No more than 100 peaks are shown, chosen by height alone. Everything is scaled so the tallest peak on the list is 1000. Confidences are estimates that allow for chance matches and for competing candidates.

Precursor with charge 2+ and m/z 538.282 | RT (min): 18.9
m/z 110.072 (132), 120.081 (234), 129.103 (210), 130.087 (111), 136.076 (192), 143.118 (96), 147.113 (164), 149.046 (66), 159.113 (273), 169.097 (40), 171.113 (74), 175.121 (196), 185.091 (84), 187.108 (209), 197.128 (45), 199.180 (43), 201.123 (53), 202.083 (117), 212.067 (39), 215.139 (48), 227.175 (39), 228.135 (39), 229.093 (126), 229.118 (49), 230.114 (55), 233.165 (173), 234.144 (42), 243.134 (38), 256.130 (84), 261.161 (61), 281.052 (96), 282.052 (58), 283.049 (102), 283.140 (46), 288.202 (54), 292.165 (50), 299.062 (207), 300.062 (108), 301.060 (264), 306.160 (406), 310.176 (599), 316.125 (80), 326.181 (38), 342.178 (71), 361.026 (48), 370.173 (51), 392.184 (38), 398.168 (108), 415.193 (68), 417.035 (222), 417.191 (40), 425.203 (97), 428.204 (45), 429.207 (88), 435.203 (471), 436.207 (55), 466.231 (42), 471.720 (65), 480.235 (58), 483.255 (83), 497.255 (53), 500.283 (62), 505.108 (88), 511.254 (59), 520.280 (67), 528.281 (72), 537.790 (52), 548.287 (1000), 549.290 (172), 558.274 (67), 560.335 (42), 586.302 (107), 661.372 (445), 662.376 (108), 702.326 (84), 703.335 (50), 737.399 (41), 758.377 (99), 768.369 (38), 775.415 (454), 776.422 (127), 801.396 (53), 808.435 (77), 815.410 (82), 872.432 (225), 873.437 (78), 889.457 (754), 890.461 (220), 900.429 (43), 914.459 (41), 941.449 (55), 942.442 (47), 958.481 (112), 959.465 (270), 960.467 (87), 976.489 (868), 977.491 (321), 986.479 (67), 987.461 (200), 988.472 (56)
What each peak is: 548.287 [y4]; 976.489 [y8]; 889.457 [y7]; 435.203 [y3]; 775.415 [y6]; 661.372 [y5]; 306.160 [y2]; 977.491 [y8 isotope]; 159.113 [a2]; 959.465 [y8-17]; 872.432 [y7-17]; 890.461 [y7 isotope]; 187.108 [b2]; 175.121 [y1]; 549.290 [y4 isotope]; 776.422 [y6 isotope]; 229.093 [internal NN]; 202.083 [internal SN]; 958.481 [y8-18]; 398.168 [b4-17]; 662.376 [y5 isotope]; 429.207 [internal SNNL]; 960.467 [y8-17 isotope]; 316.125 [internal SNN]; 873.437 [y7-17 isotope]; 528.281 [b5]; 342.178 [internal NNL]; 415.193 [b4]; 500.283 [a5]; 511.254 [b5-17]; 480.235 [y8-17^2]; 436.207 [y3 isotope]; 215.139 [internal LE-28]; 283.140 [b3-18]; 199.180 [internal LL-28]; 417.191 [y3-18]; 169.097 [b2-18]; 228.135 [internal NL]; 227.175 [internal LL]; 243.134 [internal LE]
ID: VSNNLLEMR
Est. probability: 0.50
Next best: VSNNLIEMR - 0.50

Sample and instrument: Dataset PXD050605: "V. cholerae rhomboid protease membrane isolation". The sample was prepared from Vibrio cholerae O1 biovar El Tor str. N16961. Recorded for this sample: strain: N16961; material: membrane fraction; fraction: gel band 10. The digest was prepared with trypsin. Instrument = Orbitrap Fusion Lumos.